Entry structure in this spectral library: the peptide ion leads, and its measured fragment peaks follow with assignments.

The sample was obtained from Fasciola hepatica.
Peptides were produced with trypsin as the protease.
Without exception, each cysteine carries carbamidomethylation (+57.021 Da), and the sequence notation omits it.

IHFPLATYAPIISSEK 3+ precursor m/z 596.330
136.076 13 imm Y
183.149 3 int(PL-28)
211.145 2 int(PL)
237.124 2 int(TY-28)
251.147 4 b(2)
265.118 2 int(TY)
282.178 1 int(PLA)
324.229 1 int(PII)
363.186 2 y(3)
365.214 1
398.221 8 b(3)
410.181 1
411.261 1 int(PIIS)
450.214 9 y(4)
450.238 2
508.833 1
512.283 2
515.263 1
563.304 13 y(5)
590.323 3 y(11)^2
608.355 4 b(5)
609.324 2
627.337 1 int(PIISSE)
633.367 1
676.385 7 y(6)
679.391 11 b(6)
734.427 1
736.399 2
752.443 1 a(7)
755.423 1 y(7)-18
756.774 1
762.407 8
762.434 3 b(7)-18
762.439 18
773.439 20 y(7)
773.442 100
774.407 3
780.434 2
780.438 20 b(7)
780.480 2
792.302 2
844.453 2
844.470 3
844.481 17 y(8)
851.467 1
897.501 3
915.500 2
925.472 2
925.485 9 b(8)-18
925.506 6
943.484 7
943.501 4 b(8)
943.522 8
986.546 1 a(9)
996.524 7 b(9)-18
996.566 1
1007.546 7 y(9)
1008.514 1
1014.540 19 b(9)
1014.575 1
1015.566 2
1108.578 2 y(10)
1484.512 1
1611.584 1
Confidence in the match: near certain, 99%

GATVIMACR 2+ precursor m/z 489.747
155.119 1
173.133 2
175.119 1 y(1)
185.092 3
185.165 2
201.124 3 int(TV)
212.100 6 b(3)-18
212.109 6
227.165 1
230.114 9 b(3)
248.070 1
266.150 3
283.176 12
301.185 6 a(4)
311.176 15 b(4)-18
325.663 2 y(5)^2
329.182 8 b(4)
335.147 5 y(2)
396.260 2
402.218 4
406.182 12 y(3)
406.202 7
414.270 4 a(5)
424.260 6 b(5)-18
426.224 2
442.256 3
442.274 3 b(5)
443.272 2
459.227 3
480.720 2
483.891 1
519.292 2
520.203 2 y(4)-17
520.298 2
537.203 9
537.228 54 y(4)
538.222 4
538.240 4
555.286 2 b(6)-18
573.302 3 b(6)
610.318 1
621.326 2
648.291 2
650.313 100 y(5)
651.283 3
651.303 8
651.324 6
660.309 1
707.276 2
743.412 1
747.361 2
748.346 2
748.388 1
749.367 14 y(6)
749.397 12
810.409 1
832.414 5 y(7)-18
835.331 2
850.396 2
850.420 5
850.428 4 y(7)
960.483 19
978.479 12
1201.629 1
Confidence in the match: near certain, 99%

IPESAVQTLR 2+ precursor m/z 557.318
303.173 8
314.137 6
340.193 6 b(3)
369.165 8
397.188 8
467.179 6
500.761 6
548.282 9
604.305 10
616.380 16 y(5)
687.403 13 y(6)
699.356 8
701.379 12
728.401 11
734.401 6
751.394 13
774.468 15
852.447 8
885.323 6
903.486 15 y(8)
903.523 15
977.454 4
986.432 4
1000.552 42 y(9)
1000.576 15
1028.507 4
1113.475 15
1113.535 41
1113.549 33
1113.562 31
1113.616 100
1113.642 31
1113.655 33
Confidence in the match: near certain, 99%